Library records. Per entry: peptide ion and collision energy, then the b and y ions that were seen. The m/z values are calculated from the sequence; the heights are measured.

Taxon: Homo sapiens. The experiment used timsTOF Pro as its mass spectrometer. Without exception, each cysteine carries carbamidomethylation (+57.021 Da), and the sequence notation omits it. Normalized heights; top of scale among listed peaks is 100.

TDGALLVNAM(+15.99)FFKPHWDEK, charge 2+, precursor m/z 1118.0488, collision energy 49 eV
217.082 100 b2
391.182 48 y3
571.309 28 b6
577.262 63 y4
811.373 25 y6
855.457 82 b9
1086.537 69 y8

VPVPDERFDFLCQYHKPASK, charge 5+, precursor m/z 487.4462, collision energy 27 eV
296.197 26 b3
397.214 20 b7^2
402.235 100 y4
415.730 42 y7^2
470.748 73 b8^2
508.277 23 b5
528.261 47 b9^2
530.330 69 y5
559.774 67 y9^2
601.796 50 b10^2
616.316 42 y10^2
667.389 38 y6
738.353 40 b12^2
820.898 34 y13^2
830.452 43 y7
1055.516 62 b9
1118.541 40 y9
1231.625 10 y10

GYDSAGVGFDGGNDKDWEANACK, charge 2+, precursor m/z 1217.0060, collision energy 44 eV
307.143 17 y2
378.181 54 y3
494.188 17 b5
551.210 22 b6
563.261 37 y5
650.278 100 b7
854.368 78 b9
878.383 17 y7
969.395 97 b10
993.409 81 y8